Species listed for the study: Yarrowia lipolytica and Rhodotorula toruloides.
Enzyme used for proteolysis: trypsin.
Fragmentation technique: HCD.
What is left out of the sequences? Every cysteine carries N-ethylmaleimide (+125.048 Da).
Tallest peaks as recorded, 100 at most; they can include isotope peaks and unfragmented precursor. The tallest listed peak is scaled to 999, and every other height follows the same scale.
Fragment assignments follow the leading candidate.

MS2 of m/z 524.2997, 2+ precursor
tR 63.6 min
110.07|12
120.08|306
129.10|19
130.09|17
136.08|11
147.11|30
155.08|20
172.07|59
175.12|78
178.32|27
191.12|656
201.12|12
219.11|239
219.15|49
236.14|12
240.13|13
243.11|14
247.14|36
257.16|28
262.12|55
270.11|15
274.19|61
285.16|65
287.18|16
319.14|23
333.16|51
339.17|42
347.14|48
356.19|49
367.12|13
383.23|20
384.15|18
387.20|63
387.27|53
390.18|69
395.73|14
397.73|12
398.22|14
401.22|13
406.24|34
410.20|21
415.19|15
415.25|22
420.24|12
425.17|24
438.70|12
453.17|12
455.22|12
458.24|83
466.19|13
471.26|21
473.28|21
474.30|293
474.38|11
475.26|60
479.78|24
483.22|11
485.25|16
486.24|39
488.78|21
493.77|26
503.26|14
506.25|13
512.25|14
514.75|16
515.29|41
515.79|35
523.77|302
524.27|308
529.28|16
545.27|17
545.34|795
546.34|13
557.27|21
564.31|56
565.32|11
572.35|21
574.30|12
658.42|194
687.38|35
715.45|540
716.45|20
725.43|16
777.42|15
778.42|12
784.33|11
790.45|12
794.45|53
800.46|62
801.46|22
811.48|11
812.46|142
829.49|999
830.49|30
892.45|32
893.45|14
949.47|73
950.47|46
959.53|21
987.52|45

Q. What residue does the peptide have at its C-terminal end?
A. R = arginine.

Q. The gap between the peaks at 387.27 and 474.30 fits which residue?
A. Delta = 87.03; match: serine (S) (residue mass 87.03).

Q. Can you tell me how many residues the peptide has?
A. Length: 10 residues.

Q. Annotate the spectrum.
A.
- y1, 175.12
- y2, 274.19
- y3, 387.27
- y4, 474.30
- y5, 545.34
- y6, 658.42
- y7, 715.45
- y8, 829.49
- y8++, 415.25
- y9++, 488.78
- b2, 219.11
- b3, 333.16
- b4, 390.18
- b5, 503.26
- b6, 574.30
- y2-NH3, 257.16
- y8-H2O, 811.48
- y8-NH3, 812.46
- y8-H2O++, 406.24
- y9-NH3, 959.53
- y9-H2O++, 479.78
- b5-H2O, 485.25
- b5-NH3, 486.24
- b6-NH3, 557.27
- a2, 191.12
- a5, 475.26
- p-H2O++, 515.29
- p-NH3++, 515.79
- int. NG, 172.07
- int. SI, 201.12
- int. FN, 262.12
- int. NGL, 285.16
- int. FNG, 319.14
- int. NGLA, 356.19
- Imm-F, 120.08
- y7 isotope, 716.45
- y8 isotope, 830.49

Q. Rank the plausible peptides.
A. AFNGLASIVR
Assignment confidence: very strong, 99%

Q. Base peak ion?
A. At m/z 829.49 the ion is y8, which denotes the last 8 residues (NGLASIVR), charge 1+.